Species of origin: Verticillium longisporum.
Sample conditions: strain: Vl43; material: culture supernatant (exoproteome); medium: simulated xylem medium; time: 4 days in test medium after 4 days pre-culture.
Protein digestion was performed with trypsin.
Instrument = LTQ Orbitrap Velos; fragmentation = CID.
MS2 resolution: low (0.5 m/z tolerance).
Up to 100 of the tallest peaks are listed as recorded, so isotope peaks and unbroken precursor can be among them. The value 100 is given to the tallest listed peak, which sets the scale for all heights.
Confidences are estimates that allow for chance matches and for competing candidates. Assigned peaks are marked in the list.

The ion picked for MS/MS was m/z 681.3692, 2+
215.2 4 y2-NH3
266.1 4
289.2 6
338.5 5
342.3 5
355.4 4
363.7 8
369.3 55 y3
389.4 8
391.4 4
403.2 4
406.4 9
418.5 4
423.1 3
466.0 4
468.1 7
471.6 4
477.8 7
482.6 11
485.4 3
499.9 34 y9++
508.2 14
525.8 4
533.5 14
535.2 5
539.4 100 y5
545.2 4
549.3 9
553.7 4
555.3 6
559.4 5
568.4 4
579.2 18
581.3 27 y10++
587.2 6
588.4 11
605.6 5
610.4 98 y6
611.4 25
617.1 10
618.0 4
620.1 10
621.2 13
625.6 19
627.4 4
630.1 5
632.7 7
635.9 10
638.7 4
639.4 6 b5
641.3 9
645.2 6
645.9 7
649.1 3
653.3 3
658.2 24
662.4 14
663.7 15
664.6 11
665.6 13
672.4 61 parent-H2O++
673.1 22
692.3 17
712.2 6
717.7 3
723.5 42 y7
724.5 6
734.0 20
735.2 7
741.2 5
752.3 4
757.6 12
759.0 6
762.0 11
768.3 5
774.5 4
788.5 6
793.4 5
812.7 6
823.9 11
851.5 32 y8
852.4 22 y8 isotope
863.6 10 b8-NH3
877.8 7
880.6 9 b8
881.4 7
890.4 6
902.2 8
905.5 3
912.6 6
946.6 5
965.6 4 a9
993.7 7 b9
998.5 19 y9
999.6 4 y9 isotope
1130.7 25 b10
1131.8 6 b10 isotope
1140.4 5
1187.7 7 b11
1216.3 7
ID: LSYFQIAGIHGR
Posterior probability: 99%
Formula: C63H96N18O16; Precursor mass error: -1.0 ppm; Explained intensity: 47%; Bond coverage: 10 of 11; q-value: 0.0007; Precursor neutral mass: 1360.724 Da; Order not shown by the fragments: L1-S2